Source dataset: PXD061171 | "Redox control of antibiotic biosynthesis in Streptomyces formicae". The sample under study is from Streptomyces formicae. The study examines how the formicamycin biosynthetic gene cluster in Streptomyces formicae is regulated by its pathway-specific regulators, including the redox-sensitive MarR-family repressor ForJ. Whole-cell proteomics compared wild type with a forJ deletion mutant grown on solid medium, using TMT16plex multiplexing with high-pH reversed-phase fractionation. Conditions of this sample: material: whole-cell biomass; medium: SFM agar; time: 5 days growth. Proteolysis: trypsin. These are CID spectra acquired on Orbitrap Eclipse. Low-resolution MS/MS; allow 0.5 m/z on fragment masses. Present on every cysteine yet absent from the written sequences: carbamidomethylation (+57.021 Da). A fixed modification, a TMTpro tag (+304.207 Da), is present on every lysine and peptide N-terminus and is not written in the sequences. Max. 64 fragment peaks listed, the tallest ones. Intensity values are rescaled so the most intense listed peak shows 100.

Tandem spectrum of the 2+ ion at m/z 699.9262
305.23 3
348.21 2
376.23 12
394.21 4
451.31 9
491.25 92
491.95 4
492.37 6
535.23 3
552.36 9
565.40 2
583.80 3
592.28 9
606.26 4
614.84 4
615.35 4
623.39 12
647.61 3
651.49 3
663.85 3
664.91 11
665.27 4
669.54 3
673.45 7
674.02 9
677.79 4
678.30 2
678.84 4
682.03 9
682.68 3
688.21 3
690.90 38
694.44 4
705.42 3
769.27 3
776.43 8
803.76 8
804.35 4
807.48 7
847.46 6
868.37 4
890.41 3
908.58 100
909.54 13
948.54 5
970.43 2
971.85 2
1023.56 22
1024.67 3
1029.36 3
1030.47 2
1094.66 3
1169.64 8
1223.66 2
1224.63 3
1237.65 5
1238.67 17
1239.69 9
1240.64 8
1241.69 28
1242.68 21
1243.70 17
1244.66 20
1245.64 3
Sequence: ADTLAATK - 99%
Modified residues: only the fixed ones
Calculated monoisotopic mass: 1397.8375 Da
Error: +0.2 ppm
Explained intensity: 57%
Backbone bonds with an ion: 7 of 7
Protein: Phosphate-binding protein (KY5_3809, A0A291QBG6)
Peak labels:
908.58: y6+
491.25: b2+
690.90: prec-H2O++
1023.56: y7+
909.54: y6+ 13C
376.23: b1+
623.39: y3+
592.28: b3+
552.36: y2+
451.31: y1+
776.43: b5+
807.48: y5+
847.46: b6+
948.54: b7+
694.44: y4+
705.42: b4+
535.23: y2-NH3+
1024.67: y7+ 13C
348.21: a1+